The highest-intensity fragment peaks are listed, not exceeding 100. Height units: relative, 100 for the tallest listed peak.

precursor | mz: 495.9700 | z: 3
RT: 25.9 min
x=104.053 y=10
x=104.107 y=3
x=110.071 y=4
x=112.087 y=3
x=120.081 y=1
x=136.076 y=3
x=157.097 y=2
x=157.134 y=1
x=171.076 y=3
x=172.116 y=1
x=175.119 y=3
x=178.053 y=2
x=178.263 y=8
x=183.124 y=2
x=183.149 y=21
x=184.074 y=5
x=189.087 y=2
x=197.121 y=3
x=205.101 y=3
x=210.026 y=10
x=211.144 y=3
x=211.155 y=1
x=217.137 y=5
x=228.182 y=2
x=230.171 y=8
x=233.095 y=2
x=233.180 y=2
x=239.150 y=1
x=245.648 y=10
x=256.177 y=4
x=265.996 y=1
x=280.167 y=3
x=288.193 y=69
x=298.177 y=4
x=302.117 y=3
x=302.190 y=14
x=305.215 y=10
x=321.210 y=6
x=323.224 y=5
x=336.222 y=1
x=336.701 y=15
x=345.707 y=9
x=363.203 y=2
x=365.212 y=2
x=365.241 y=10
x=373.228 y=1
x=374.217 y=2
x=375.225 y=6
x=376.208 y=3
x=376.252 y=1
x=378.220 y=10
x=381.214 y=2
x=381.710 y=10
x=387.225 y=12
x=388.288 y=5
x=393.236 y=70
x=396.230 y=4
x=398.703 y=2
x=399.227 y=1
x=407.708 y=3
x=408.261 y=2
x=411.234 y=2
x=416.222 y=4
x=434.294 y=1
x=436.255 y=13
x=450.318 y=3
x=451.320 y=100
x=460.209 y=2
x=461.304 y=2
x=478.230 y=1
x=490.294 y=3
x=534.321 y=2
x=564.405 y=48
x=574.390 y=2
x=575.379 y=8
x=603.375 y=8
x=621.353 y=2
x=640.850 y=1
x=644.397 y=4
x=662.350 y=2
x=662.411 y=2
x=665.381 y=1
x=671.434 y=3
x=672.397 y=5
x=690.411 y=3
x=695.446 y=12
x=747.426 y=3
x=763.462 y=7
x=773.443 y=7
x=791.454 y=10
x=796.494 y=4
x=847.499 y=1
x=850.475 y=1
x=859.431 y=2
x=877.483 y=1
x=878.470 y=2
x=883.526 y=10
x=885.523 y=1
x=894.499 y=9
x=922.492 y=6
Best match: RVHPISTMIK[TMTpro] (confidence 0.99)
Formula: C60[13C]7H117N17[15N]2O16S | Error: +4.0 ppm | Protein: L-lactate dehydrogenase A chain (Ldha, P06151) | Position in protein: 269-278 | Protein's organism: Mus musculus
Marked peaks:
ion	m/z
imm M	104.053
imm H	110.071
imm R-NH3	112.087
b_2-NH3 2+	120.081
internal ST-H2O	171.076
internal PI-CO	183.149
internal ST	189.087
b_3 2+	197.121
internal TM-CO	205.101
internal PI	211.144
a_2	228.182
internal TM	233.095
b_2-NH3	239.150
b_4 2+	245.648
b_2	256.177
internal PIS-H2O	280.167
internal PIS	298.177
b_5 2+	302.190
cleaved tag	305.215
b_6-H2O 2+	336.701
b_6 2+	345.707
a_3	365.241
b_3-H2O	375.225
b_3-NH3	376.208
b_7-H2O 2+	387.225
b_3	393.236
b_7 2+	396.230
internal PIST	399.227
y_1-NH3	434.294
y_1	451.320
b_4	490.294
y_2	564.405
a_5	575.379
b_5	603.375
a_6	662.411
b_6-H2O	672.397
b_6	690.411
y_3	695.446
a_7	763.462
b_7-H2O	773.443
b_7	791.454
y_4	796.494
y_5	883.526
a_8	894.499
b_8	922.492

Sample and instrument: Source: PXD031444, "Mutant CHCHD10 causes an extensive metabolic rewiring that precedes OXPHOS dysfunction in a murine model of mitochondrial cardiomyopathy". The specimen is from Mus musculus. Experimental condition: material: heart. Digestion was done with trypsin. Acquired on Orbitrap Fusion Lumos with HCD.